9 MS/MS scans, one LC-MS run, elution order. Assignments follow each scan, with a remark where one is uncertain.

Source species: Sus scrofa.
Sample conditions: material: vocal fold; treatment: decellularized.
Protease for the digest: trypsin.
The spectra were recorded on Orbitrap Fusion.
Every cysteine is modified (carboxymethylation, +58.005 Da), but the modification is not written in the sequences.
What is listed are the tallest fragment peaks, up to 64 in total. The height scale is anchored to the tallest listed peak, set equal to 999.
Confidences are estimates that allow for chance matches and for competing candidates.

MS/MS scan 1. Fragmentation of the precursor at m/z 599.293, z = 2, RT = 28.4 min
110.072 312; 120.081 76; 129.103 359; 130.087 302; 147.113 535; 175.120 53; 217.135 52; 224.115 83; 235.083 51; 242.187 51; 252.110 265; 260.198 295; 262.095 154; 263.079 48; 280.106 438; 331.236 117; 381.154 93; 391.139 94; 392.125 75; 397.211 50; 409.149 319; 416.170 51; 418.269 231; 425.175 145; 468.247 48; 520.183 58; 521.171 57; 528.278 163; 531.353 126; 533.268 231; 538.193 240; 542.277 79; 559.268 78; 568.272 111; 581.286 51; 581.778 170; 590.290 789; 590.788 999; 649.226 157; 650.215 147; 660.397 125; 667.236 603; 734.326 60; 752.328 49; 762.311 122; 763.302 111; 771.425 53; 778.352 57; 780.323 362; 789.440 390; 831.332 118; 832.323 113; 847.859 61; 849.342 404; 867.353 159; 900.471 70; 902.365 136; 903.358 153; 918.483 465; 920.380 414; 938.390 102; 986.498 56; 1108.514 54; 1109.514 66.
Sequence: (+27.99)-NHEEEISALK
How sure: very likely
Intensity explained: 82%
Annotation:
147.113	y1
260.198	y2
331.236	y3
418.269	y4
531.353	y5
660.397	y6
789.440	y7
918.483	y8
528.278	y9^2
280.106	b2
409.149	b3
538.193	b4
667.236	b5
780.323	b6
867.353	b7
938.390	b8
129.103	y1-H2O
130.087	y1-NH3
242.187	y2-H2O
771.425	y7-H2O
900.471	y8-H2O
262.095	b2-H2O
263.079	b2-NH3
391.139	b3-H2O
392.125	b3-NH3
520.183	b4-H2O
521.171	b4-NH3
649.226	b5-H2O
650.215	b5-NH3
762.311	b6-H2O
849.342	b7-H2O
425.175	b7-H2O^2
920.380	b8-H2O
252.110	a2
381.154	a3
752.328	a6
590.290	prec-H2O^2
110.072	imm H
590.788	prec-H2O^2+i

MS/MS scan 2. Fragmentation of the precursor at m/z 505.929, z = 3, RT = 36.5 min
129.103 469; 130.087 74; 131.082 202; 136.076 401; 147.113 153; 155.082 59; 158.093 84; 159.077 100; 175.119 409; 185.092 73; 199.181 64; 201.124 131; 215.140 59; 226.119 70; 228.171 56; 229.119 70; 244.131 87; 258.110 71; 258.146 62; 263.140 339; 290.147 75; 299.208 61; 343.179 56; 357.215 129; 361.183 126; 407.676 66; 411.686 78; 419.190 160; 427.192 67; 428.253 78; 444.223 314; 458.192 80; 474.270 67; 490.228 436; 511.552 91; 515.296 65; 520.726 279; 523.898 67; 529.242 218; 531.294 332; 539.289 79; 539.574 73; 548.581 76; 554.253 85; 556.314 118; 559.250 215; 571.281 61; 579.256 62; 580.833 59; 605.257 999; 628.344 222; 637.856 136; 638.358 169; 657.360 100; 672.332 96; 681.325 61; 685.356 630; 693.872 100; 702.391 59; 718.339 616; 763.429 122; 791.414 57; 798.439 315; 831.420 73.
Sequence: KVAEQELLDAS(+27.99)ER
How sure: very likely
Intensity explained: 42%
Annotation:
175.119	y1
419.190	y3
490.228	y4
605.257	y5
718.339	y6
831.420	y7
228.171	b2
299.208	b3
428.253	b4
556.314	b5
685.356	b6
343.179	b6^2
798.439	b7
158.093	y1-NH3
539.289	b5-NH3
657.360	a6
458.192	int(AEQE)

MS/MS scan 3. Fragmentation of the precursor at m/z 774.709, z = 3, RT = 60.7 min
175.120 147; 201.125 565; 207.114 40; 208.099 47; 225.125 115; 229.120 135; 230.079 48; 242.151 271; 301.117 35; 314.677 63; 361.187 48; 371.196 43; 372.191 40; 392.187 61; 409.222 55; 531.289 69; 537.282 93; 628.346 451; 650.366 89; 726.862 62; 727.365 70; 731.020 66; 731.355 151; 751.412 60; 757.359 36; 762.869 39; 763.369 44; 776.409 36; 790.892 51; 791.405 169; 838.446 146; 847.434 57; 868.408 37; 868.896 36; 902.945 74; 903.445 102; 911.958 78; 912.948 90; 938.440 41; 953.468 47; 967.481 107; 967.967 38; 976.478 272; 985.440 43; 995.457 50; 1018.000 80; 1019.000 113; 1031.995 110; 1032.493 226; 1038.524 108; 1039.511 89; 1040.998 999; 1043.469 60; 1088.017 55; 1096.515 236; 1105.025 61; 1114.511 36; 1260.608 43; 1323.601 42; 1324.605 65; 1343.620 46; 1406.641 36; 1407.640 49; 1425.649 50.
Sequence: LQEET(+27.99)LQREEAESTLQSFR
How sure: very likely
Intensity explained: 53%
Annotation:
175.120	y1
409.222	y3
537.282	y4
650.366	y5
751.412	y6
838.446	y7
967.481	y8
1038.524	y9
726.862	y12^2
790.892	y13^2
847.434	y14^2
911.958	y15^2
976.478	y16^2
1040.998	y17^2
1105.025	y18^2
242.151	b2
371.196	b3
902.945	y15-H2O^2
903.445	y15-NH3^2
967.967	y16-NH3^2
1031.995	y17-H2O^2
1032.493	y17-NH3^2
1096.515	y18-NH3^2
225.125	b2-NH3
727.365	y12^2+i

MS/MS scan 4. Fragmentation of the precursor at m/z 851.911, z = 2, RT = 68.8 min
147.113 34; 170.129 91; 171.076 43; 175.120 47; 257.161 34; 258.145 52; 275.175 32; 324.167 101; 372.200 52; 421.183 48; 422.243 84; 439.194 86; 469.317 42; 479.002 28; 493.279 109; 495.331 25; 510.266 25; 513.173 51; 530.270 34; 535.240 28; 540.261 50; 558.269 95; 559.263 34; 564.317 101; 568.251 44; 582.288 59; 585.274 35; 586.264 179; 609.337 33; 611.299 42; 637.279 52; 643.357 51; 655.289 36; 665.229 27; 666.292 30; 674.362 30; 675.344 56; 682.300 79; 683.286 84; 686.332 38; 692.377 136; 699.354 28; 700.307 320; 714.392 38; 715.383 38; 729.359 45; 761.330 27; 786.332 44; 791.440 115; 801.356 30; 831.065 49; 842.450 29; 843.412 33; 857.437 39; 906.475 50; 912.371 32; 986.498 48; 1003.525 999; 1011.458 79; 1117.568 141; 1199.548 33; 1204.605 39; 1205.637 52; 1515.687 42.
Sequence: LGH(+15.99)DFNPDVQAAFQK
How sure: likely
Annotation:
147.113	y1
275.175	y2
422.243	y3
493.279	y4
564.317	y5
692.377	y6
791.440	y7
906.475	y8
1003.525	y9
1117.568	y10
324.167	b3
439.194	b4
586.264	b5
700.307	b6
1011.458	b9
257.161	y2-H2O
258.145	y2-NH3
675.344	y6-NH3
986.498	y9-NH3
1515.687	y13-NH3
421.183	b4-H2O
568.251	b5-H2O
682.300	b6-H2O
683.286	b6-NH3
558.269	a5
843.412	prec-NH3^2
582.288	int(PDVQAA)

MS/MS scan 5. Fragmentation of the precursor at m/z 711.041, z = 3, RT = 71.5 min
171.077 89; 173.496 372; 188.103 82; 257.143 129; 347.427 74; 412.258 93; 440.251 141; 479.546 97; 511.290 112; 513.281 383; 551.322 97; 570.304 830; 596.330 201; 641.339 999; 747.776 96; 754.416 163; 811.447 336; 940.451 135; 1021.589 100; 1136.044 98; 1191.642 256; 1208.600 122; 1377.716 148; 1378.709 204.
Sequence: GLP(+15.99)GVAGSVGEP(+15.99)GPLGIAGPP(+15.99)GAR
How sure: long shot
Annotation:
513.281	y5
257.143	y5^2
570.304	y6
641.339	y7
811.447	y9
1021.589	y11
1191.642	y13
596.330	y13^2
440.251	b5
511.290	b6
754.416	b9
1377.716	b16
412.258	a5
171.077	int(P(+15.99)G)
551.322	int(P(+15.99)GPLGI)
1378.709	b16+i

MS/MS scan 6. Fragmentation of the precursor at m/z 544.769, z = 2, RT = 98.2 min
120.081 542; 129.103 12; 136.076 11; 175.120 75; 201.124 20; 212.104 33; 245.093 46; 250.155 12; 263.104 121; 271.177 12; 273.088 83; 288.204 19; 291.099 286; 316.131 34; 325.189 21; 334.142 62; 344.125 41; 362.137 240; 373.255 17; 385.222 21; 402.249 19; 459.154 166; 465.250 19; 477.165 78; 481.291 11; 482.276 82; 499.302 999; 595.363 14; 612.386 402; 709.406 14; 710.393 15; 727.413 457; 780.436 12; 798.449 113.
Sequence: (+27.99)-DFADIPNLR
How sure: very likely
Intensity explained: 96%
Annotation:
175.120	y1
288.204	y2
402.249	y3
499.302	y4
250.155	y4^2
612.386	y5
727.413	y6
798.449	y7
291.099	b2
362.137	b3
477.165	b4
271.177	y2-NH3
385.222	y3-NH3
481.291	y4-H2O
482.276	y4-NH3
595.363	y5-NH3
709.406	y6-H2O
710.393	y6-NH3
780.436	y7-H2O
273.088	b2-H2O
344.125	b3-H2O
459.154	b4-H2O
263.104	a2
334.142	a3
212.104	int(PN)
325.189	int(IPN)
120.081	imm F

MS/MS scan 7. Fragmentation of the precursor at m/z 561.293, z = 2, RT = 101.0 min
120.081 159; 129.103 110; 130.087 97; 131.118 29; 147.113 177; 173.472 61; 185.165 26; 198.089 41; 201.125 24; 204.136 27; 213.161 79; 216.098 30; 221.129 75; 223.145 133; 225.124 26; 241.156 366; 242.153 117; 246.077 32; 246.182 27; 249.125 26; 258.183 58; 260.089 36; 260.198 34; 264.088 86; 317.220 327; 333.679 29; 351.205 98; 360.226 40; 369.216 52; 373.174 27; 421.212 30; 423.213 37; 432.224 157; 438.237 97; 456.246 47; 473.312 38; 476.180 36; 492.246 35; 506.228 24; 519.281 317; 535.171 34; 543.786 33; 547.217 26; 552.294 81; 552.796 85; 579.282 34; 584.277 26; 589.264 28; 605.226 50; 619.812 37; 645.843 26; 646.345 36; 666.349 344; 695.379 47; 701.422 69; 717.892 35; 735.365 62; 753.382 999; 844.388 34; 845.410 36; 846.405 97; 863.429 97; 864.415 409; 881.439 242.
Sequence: (+27.99)-VLQSFSDGLK
How sure: likely
Annotation:
147.113	y1
260.198	y2
317.220	y3
519.281	y5
666.349	y6
333.679	y6^2
753.382	y7
881.439	y8
241.156	b2
369.216	b3
456.246	b4
129.103	y1-H2O
130.087	y1-NH3
735.365	y7-H2O
863.429	y8-H2O
864.415	y8-NH3
432.224	y8-H2O^2
223.145	b2-H2O
351.205	b3-H2O
438.237	b4-H2O
844.388	b8-H2O
213.161	a2
552.294	prec-H2O^2
198.089	int(QS-H2O)
216.098	int(QS)
242.153	int(LQ)
260.089	int(SDG)
373.174	int(SDGL)
120.081	imm F
552.796	prec-H2O^2+i

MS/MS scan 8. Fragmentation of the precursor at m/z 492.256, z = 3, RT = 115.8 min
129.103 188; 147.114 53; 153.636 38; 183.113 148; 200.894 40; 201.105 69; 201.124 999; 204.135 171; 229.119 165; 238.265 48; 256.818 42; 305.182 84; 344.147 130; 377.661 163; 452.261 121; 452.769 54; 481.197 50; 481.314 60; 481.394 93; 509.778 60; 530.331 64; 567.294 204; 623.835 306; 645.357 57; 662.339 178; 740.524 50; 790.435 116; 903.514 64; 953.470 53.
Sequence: DLLDDLKS(+27.99)ELTGK
How sure: very likely
Intensity explained: 73%
Annotation:
147.114	y1
204.135	y2
305.182	y3
662.339	y6
790.435	y7
903.514	y8
452.261	y8^2
509.778	y9^2
567.294	y10^2
623.835	y11^2
229.119	b2
129.103	y1-H2O
201.124	a2
344.147	int(LDD)

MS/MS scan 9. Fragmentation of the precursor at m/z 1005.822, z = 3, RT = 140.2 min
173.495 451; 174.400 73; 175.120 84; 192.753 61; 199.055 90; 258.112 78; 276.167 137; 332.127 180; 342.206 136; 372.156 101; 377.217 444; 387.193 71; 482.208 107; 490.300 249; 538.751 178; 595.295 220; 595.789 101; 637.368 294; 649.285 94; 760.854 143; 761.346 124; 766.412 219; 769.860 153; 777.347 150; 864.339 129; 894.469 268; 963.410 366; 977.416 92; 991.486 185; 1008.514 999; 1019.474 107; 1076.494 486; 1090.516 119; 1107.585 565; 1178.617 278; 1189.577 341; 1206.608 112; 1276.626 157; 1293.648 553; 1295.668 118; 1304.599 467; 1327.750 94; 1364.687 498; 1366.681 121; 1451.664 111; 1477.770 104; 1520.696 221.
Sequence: VPSS(+27.99)SYGAGELLDFSLADAVNQEFLTTR
How sure: long shot
Also possible: VPSSS(+27.99)YGAGELLDFSLADAVNQEFLTTR (long shot); VPS(+27.99)SSYGAGELLDFSLADAVNQEFLTTR (long shot); (+27.99)-VPSSSYGAGELLDFSLADAVNQEFLTTR (long shot)
The peaks do not settle the modification site.
Annotation, taking the likeliest candidate:
175.120	y1
276.167	y2
377.217	y3
490.300	y4
637.368	y5
766.412	y6
894.469	y7
1008.514	y8
1107.585	y9
1178.617	y10
1293.648	y11
1364.687	y12
1477.770	y13
649.285	b6
777.347	b8
963.410	b10
1076.494	b11
1189.577	b12
1304.599	b13
1451.664	b14
991.486	y8-NH3
1276.626	y11-NH3
1520.696	b15-H2O
342.206	int(LLD)
372.156	int(NQE)